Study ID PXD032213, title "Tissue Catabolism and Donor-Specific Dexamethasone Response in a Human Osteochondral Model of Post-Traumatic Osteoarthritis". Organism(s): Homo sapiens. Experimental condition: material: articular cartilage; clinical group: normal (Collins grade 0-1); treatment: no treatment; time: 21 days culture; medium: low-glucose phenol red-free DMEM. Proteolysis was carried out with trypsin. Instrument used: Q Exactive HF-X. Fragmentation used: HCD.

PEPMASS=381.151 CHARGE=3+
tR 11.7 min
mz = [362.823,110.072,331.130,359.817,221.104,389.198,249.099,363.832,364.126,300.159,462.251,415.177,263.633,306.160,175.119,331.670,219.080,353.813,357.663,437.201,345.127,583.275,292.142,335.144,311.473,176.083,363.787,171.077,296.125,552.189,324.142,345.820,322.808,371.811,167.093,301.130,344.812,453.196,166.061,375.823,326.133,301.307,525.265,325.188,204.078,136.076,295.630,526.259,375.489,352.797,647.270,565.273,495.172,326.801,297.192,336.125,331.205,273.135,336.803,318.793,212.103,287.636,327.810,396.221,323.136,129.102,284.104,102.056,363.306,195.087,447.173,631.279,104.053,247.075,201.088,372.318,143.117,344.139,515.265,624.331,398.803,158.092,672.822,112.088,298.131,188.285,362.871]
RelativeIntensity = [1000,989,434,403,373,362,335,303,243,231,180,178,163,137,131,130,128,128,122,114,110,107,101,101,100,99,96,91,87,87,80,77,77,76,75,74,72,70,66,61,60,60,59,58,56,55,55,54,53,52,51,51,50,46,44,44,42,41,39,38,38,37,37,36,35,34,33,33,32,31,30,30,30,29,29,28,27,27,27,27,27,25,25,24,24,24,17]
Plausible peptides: {"[-17.0265]-QHDMGHM[+15.9949]MR": "98%"}
Molecular formula: C44H68N16O14S3
Calculated mass: 1140.4263 Da
Explained intensity: 44%
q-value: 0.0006
Protein: Fibronectin (FN1, P02751)
Position in protein: 487-495
Taxon: Homo sapiens
Measured neutral mass: 1140.431 Da
Ion assignments: 110.072 is immonium H; 359.817 is prec-CH4SO+++; 221.104 is a2; 389.198 is y3-CH4SO; 249.099 is b2; 364.126 is b3; 415.177 is y7-CH4SO++; 263.633 is y4-CH4SO++; 306.160 is y2; 175.119 is y1; 345.127 is b6++; 583.275 is y5-CH4SO; 292.142 is y5-CH4SO++; 552.189 is b5; 324.142 is y5++; 453.196 is y3; 295.630 is y4++; 526.259 is y4-CH4SO; 647.270 is y5; 495.172 is b4; 447.173 is y7++; 104.053 is immonium M; 344.139 is y8+++; 158.092 is y1-NH3; 112.088 is immonium R-NH3